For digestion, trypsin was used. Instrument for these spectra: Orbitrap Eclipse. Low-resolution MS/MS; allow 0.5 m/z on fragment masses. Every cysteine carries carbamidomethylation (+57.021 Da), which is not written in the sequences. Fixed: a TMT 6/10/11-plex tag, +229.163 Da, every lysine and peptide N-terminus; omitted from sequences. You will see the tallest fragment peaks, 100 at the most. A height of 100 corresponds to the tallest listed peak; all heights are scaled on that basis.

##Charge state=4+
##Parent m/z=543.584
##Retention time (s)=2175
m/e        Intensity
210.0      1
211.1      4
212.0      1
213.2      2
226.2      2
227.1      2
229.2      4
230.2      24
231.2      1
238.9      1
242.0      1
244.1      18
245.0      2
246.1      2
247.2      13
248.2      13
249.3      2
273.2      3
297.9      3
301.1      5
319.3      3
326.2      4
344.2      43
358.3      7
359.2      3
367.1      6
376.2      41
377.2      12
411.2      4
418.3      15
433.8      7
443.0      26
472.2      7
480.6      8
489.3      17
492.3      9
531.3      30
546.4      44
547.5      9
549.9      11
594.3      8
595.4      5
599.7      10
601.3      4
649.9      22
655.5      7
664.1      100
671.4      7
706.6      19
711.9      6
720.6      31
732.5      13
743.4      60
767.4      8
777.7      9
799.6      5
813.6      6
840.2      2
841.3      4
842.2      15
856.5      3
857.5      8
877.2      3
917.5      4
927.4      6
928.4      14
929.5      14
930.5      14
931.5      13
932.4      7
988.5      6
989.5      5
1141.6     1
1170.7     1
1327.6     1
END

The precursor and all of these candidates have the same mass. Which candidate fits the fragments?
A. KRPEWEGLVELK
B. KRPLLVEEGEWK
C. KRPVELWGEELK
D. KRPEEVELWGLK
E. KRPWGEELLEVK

It's D: KRPEEVELWGLK. Compare the matched b and y ions: 11 for A, 6 for B, 9 for C, 18 for D and 8 for E.

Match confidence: 99%
Matched peaks: y(1)-H2O = 358.3 | y(1) = 376.2 | y(1) 13C = 377.2 | b(7)+++ = 443.0 | b(8)+++ = 480.6 | y(2) = 489.3 | y(3) = 546.4 | y(3) 13C = 547.5 | b(5)++ = 549.9 | b(6)++ or b(11)+++ = 599.7 | b(7)++ = 664.1 | b(8)++ = 720.6 | y(4) = 732.5 | b(2) = 743.4 | b(9)++ = 813.6 | b(10)++ = 842.2